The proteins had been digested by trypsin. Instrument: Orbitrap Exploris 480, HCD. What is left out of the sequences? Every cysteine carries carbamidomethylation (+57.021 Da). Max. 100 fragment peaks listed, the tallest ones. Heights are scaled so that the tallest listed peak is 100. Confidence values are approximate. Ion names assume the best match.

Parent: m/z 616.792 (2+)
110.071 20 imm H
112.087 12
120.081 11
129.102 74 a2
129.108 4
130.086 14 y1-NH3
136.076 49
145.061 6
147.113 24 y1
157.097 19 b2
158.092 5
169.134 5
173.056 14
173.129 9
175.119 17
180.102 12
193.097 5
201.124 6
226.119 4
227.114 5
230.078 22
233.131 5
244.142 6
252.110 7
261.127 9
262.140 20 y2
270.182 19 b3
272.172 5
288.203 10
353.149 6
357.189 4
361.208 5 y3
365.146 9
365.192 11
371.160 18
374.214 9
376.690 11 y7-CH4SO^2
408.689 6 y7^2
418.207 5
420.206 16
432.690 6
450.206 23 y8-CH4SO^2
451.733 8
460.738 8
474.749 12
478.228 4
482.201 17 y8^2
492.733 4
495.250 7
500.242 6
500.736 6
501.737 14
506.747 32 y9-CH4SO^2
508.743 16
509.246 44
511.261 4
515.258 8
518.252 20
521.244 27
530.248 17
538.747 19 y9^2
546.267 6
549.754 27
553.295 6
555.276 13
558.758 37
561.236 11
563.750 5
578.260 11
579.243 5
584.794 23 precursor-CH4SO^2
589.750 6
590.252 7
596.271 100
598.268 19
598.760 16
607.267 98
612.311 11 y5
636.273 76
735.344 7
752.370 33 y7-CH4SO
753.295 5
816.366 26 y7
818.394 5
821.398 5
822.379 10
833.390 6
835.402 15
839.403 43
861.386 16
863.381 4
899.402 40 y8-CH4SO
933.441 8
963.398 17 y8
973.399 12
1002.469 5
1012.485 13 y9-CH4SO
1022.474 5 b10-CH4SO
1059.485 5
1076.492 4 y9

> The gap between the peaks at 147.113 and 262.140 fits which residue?
Difference 115.027, in line with aspartate (D) (residue mass 115.027).

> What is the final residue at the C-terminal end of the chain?
K, that is, lysine.

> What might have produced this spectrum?
GVIM(+15.99)GM(+15.99)HNVDK [high, 99%]